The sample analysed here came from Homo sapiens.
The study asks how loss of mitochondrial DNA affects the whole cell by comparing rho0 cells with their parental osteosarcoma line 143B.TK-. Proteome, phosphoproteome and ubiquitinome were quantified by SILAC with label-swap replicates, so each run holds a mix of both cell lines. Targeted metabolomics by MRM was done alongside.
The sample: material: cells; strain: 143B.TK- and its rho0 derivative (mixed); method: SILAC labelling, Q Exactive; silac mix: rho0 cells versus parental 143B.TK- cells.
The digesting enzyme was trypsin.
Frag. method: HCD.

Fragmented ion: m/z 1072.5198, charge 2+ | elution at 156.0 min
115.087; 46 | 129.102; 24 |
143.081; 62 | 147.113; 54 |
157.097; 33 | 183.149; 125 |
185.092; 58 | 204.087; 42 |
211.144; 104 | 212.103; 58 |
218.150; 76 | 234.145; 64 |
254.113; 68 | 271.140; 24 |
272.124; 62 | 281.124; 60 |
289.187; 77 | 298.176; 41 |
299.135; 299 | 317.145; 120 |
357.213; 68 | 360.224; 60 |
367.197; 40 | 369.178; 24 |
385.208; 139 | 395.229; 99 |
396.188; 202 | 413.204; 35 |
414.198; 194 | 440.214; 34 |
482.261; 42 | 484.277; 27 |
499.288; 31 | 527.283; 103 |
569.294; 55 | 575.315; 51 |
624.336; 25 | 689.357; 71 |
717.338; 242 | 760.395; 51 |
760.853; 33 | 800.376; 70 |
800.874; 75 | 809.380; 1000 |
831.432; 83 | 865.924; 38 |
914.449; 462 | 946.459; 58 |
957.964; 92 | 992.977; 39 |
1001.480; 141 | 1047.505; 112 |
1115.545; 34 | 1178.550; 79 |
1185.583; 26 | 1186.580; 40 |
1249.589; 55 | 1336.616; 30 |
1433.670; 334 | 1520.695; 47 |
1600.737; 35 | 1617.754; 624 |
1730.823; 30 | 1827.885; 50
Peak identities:
115.087 a(1)
129.102 y(1)-H2O
143.081 b(1)
147.113 y(1)
157.097 SP-CO internal
183.149 PL-CO internal
185.092 SP internal
211.144 PL internal
212.103 b(2)-H2O
218.150 y(2)
254.113 SSP-H2O internal
271.140 QAA internal
272.124 SSP internal
289.187 y(3)
298.176 SPL internal
299.135 b(3)-H2O
317.145 b(3)
360.224 y(4)
369.178 PSPS internal
385.208 SSPL internal
395.229 SPLP internal
396.188 b(4)-H2O
414.198 b(4)
440.214 PSPSA internal
499.288 a(5)
527.283 b(5)
575.315 y(6)
624.336 b(6)
689.357 y(7)
717.338 y(15)(2+)
760.395 y(8)
760.853 y(16)(2+)
800.376 y(17)-H2O(2+)
800.874 y(17)-NH3(2+)
809.380 y(17)(2+)
831.432 y(9)
865.924 y(18)(2+)
914.449 y(19)(2+)
946.459 y(10)
957.964 y(20)(2+)
992.977 y(21)-NH3(2+)
1001.480 y(21)(2+)
1047.505 y(11)
1178.550 y(12)
1249.589 y(13)
1336.616 y(14)
1433.670 y(15)
1520.695 y(16)
1600.737 y(17)-NH3
1617.754 y(17)
1730.823 y(18)
1827.885 y(19)
Ranked matches:
  [Carbamyl]-VSSPLPSPSAMTDAANSQAAAK [almost certain, 99%]
Modifications: carbamylation on the N-terminus; Theoretical neutral mass: 2143.0215 Da; Precursor mass error: +1.6 ppm; Share of listed intensity explained: 92%; Bonds covered: 20 of 21; Organism: Homo sapiens; Order taken from the database: S17-Q18